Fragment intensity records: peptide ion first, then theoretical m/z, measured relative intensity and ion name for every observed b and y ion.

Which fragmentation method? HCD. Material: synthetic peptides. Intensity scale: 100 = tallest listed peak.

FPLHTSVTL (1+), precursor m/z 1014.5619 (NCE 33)
245.128 20 b2
495.271 100 b4
520.298 10 y5
596.319 42 b5
657.357 86 y6
683.351 29 b6
782.420 54 b7
867.493 18 y8
883.467 22 b8

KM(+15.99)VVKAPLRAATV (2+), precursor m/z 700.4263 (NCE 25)
276.138 16 b2
375.206 16 b3
474.274 21 b4
555.844 9 b10^2
591.363 27 b11^2
602.369 20 b5
636.379 100 y12^2
641.887 29 b12^2
673.407 22 b6
727.446 51 y7
798.483 56 y8
926.578 49 y9
1025.647 30 y10
1124.715 30 y11

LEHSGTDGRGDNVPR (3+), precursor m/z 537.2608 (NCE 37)
175.119 6 y1
243.134 3 b2
272.172 10 y2
371.240 2 y3
380.193 10 b3
407.220 1 y7^2
435.731 75 y8^2
467.225 2 b4
485.283 23 y4
493.244 3 y9^2
505.736 1 b10^2
543.768 3 y10^2
572.279 31 y11^2
600.310 2 y5
615.795 100 y12^2
620.271 1 b12^2
657.331 8 y6
684.324 31 y13^2
740.321 4 b7
748.845 7 y14^2
870.454 1 y8

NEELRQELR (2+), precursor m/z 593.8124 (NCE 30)
175.119 36 y1
244.093 16 b2
288.203 100 y2
351.206 1 y5^2
373.135 11 b3
407.748 39 y6^2
417.246 3 y3
450.215 1 b7^2
472.270 30 y7^2
486.219 1 b4
536.791 4 y8^2
545.304 13 y4
642.321 7 b5
770.379 3 b6
899.422 85 b7
1012.506 21 b8

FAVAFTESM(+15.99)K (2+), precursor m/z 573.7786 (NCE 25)
147.113 2 y1
219.113 96 b2
294.148 2 y2
318.181 44 b3
379.673 5 y6^2
381.180 8 y3
389.218 17 b4
415.192 1 y7^2
464.726 20 y8^2
500.244 1 y9^2
510.223 8 y4
536.287 4 b5
611.271 33 y5
637.334 1 b6
758.339 78 y6
766.377 3 b7
829.376 100 y7
853.409 1 b8
928.444 65 y8
999.482 13 y9

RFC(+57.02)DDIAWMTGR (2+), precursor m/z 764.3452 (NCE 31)
175.119 28 y1
232.140 7 y2
304.177 4 b2
333.188 9 y3
439.695 3 b7^2
464.229 12 y4
532.735 3 b8^2
532.745 3 y9^2
579.234 76 b4
650.308 9 y5
694.261 100 b5
721.345 15 y6
807.345 12 b6
834.429 92 y7
878.383 41 b7
949.456 73 y8
1064.462 34 b8
1064.483 34 y9
1195.502 16 b9
1224.514 12 y10
1296.550 6 b10
1353.571 9 b11
1371.582 27 y11

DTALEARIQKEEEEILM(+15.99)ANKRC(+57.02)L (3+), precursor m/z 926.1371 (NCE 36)
132.102 21 y1
217.082 100 b2
288.119 62 b3
401.203 19 b4
448.234 41 y3
576.329 18 y4
628.336 17 b11^2
690.372 29 y5
757.378 41 b13^2
757.384 41 b7
761.409 84 y6
870.468 20 b8
908.444 28 y7

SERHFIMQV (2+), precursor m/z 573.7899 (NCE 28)
118.086 4 y1
217.082 2 b2
246.145 29 y2
329.159 26 b5^2
373.183 14 b3
377.185 24 y3
385.701 69 b6^2
451.221 46 b7^2
465.753 1 y7^2
490.269 2 y4
510.242 20 b4
515.250 87 b8^2
637.338 1 y5
657.310 54 b5
770.394 100 b6
774.397 2 y6
901.435 99 b7
930.498 3 y7
1029.493 9 b8

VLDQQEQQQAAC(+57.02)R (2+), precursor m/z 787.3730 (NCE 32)
175.119 34 y1
213.160 46 b2
328.187 23 b3
335.150 61 y2
406.187 77 y3
456.245 15 b4
477.224 83 y4
559.754 3 y9^2
584.304 13 b5
605.282 58 y5
623.783 4 y10^2
681.297 3 y11^2
713.346 10 b6
733.341 59 y6
841.405 5 b7
861.400 63 y7
969.464 4 b8
990.442 100 y8
1097.522 5 b9
1118.501 66 y9
1168.559 4 b10
1246.559 15 y10
1361.586 49 y11
1474.670 3 y12

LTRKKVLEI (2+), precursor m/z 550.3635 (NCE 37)
132.102 34 y1
215.139 61 b2
261.145 17 y2
314.219 33 b5^2
363.753 37 b6^2
420.295 65 b7^2
484.816 100 b8^2
493.821 68 y8^2
499.335 29 b4
627.430 85 b5
726.498 87 b6
839.583 53 b7
968.625 24 b8
986.636 20 y8

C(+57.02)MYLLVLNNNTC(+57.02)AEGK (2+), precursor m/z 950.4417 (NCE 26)
204.134 9 y2
292.078 21 b2
404.214 7 y4
455.142 60 b3
568.226 39 b4
681.310 37 b5
780.378 35 b6
893.378 25 y8
1007.421 51 y9
1120.505 100 y10
1219.574 69 y11
1332.658 37 y12
1445.742 9 y13

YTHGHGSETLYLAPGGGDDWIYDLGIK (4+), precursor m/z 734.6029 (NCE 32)
147.113 19 y1
260.197 8 y2
265.118 2 b2
317.218 20 y3
411.242 2 y7^2
430.302 34 y4
435.180 2 b8^2
485.704 23 b9^2
542.246 45 b10^2
545.329 21 y5
596.258 3 b5
619.309 2 y10^2
623.778 59 b11^2
680.320 30 b12^2
708.393 100 y6
715.839 13 b13^2
740.311 2 b7
753.367 50 y14^2
788.886 5 y15^2
821.477 47 y7
869.354 5 b8
964.924 4 b19^2
970.401 7 b9
1007.556 13 y8
1083.485 22 b10
1122.583 7 y9
1237.610 2 y10
1246.549 24 b11
1294.631 3 y11
1351.653 3 y12
1359.633 14 b12
1408.674 9 y13
1430.670 26 b13
1505.727 5 y14

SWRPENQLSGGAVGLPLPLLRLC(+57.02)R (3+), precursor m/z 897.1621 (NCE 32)
175.119 37 y1
274.119 17 b2
430.220 50 b3
448.234 8 y3
449.712 6 b7^2
464.281 21 y7^2
506.254 7 b8^2
549.770 5 b9^2
569.350 67 y9^2
606.791 25 b11^2
625.892 9 y10^2
642.310 36 b12^2
654.403 17 y11^2
656.315 16 b5
691.844 12 b13^2
703.937 8 y12^2
720.355 16 b14^2
776.897 10 b15^2
796.477 8 y15^2
839.993 23 y16^2
927.556 18 y7
960.564 9 y18^2
1011.501 11 b8
1017.586 29 y19^2
1130.633 100 y21^2
1137.693 47 y9
1258.184 9 b23^2
1283.613 16 b12
1382.681 10 b13
1439.703 21 b14
1552.787 15 b15